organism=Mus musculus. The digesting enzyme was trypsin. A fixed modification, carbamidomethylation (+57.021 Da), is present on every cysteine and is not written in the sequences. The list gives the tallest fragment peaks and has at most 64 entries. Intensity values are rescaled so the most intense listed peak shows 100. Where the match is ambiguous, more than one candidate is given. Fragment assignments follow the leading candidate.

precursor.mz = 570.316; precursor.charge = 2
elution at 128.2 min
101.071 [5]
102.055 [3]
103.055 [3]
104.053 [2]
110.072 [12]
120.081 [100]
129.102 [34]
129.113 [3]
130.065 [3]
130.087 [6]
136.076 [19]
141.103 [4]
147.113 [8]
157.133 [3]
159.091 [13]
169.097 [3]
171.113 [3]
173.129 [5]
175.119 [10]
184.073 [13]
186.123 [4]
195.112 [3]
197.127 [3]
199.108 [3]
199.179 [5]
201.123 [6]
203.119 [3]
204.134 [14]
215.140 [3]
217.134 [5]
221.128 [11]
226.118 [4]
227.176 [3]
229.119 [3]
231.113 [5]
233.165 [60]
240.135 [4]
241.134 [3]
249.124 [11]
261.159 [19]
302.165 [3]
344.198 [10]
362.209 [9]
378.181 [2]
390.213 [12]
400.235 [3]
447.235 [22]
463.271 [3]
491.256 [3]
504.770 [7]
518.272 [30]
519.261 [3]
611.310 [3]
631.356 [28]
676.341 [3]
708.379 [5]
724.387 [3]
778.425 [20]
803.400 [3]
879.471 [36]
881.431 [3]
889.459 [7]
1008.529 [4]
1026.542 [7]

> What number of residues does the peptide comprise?
10 residues long.

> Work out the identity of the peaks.
147.11 y(1)
204.13 y(2)
390.21 y(3)
447.24 y(4)
518.27 y(5)
631.36 y(6)
778.43 y(7)
879.47 y(8)
1026.54 y(9)
261.16 b(2)
362.21 b(3)
129.10 y(1)-H2O
130.09 y(1)-NH3
186.12 y(2)-H2O
1008.53 y(9)-H2O
504.77 y(9)-H2O^2
344.20 b(3)-H2O
233.17 a(2)
221.13 internal-FT-CO
231.11 internal-FT-H2O
249.12 internal-FT
120.08 imm(F)
159.09 imm(W)

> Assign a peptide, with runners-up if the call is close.
1. LFTFIAGWGK 0.99

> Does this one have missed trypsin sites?
There are none.

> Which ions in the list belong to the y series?
y1, y2, y3, y4, y5, y6, y7, y8 and y9.